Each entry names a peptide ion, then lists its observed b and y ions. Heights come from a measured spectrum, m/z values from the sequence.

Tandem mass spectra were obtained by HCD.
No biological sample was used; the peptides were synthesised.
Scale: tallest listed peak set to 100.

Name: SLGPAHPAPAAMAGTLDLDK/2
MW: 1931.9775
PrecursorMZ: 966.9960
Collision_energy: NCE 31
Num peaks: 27
147.113 11 y1
262.140 17 y2
375.224 14 y3
490.251 14 y4
551.279 7 b12(2+)
563.294 52 b6
601.808 9 y12(2+)
603.335 9 y5
615.308 9 b14(2+)
704.383 7 y6
731.383 22 b8
754.382 11 y15(2+)
761.404 15 y7
832.441 12 y8
838.427 15 y17(2+)
866.938 17 y18(2+)
899.473 8 b10
970.510 15 b11
1101.551 6 b12
1172.588 13 b13
1202.609 33 y12
1273.646 8 y13
1370.698 100 y14
1443.741 8 b16
1558.768 16 b17
1671.852 10 b18
1786.879 7 b19

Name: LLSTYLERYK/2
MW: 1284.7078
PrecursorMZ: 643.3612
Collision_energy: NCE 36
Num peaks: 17
147.113 9 y1
227.175 34 b2
310.176 3 y2
314.207 6 b3
354.706 1 y5(2+)
436.237 8 y6(2+)
466.277 14 y3
486.761 6 y7(2+)
530.277 13 y8(2+)
586.819 4 y9(2+)
595.320 21 y4
708.404 36 y5
871.467 41 y6
972.515 30 y7
976.546 2 b8
1059.547 100 y8
1172.631 11 y9

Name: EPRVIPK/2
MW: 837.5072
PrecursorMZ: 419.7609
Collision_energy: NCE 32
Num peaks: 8
147.113 23 y1
241.640 5 b4(2+)
244.166 100 y2
298.182 10 b5(2+)
346.708 12 b6(2+)
357.250 2 y3
482.272 26 b4
595.356 77 b5